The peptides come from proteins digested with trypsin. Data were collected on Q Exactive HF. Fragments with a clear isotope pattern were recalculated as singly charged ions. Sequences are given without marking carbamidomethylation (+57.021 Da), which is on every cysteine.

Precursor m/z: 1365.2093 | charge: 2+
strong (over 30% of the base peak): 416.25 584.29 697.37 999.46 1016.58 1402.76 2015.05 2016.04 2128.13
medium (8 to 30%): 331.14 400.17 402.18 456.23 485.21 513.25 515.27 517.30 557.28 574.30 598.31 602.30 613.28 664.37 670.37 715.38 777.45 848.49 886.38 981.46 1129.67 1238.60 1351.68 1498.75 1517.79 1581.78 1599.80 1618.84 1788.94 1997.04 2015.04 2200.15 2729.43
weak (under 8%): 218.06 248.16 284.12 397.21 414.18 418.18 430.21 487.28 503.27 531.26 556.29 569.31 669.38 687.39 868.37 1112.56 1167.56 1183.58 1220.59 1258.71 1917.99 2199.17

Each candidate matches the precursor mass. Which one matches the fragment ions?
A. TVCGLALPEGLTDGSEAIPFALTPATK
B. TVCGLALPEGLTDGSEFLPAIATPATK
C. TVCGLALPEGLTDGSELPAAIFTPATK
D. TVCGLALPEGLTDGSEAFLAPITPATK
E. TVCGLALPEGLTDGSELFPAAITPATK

C fits best. A count of matched b and y ions gives 18 for A, 17 for B, 21 for C, 17 for D and 18 for E.

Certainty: high
Marked peaks:
248.16 y_2
416.25 y_4
517.30 y_5
664.37 y_6
777.45 y_7
848.49 y_8
1016.58 y_10
1129.67 y_11
1258.71 y_12
1402.76 y_14
1517.79 y_15
1618.84 y_16
1788.94 y_18
1917.99 y_19
2015.04 y_20
2128.13 y_21
2199.17 y_22
418.18 b_4
531.26 b_5
602.30 b_6
715.38 b_7
1997.04 y_20-H2O
400.17 b_4-H2O
513.25 b_5-H2O
584.29 b_6-H2O
697.37 b_7-H2O
574.30 a_6
687.39 a_7
2729.43 prec
218.06 internal-CG
284.12 internal-PEG
331.14 internal-CGL
397.21 internal-LPEG
402.18 internal-CGLA
430.21 internal-VCGL
613.28 internal-PEGLTD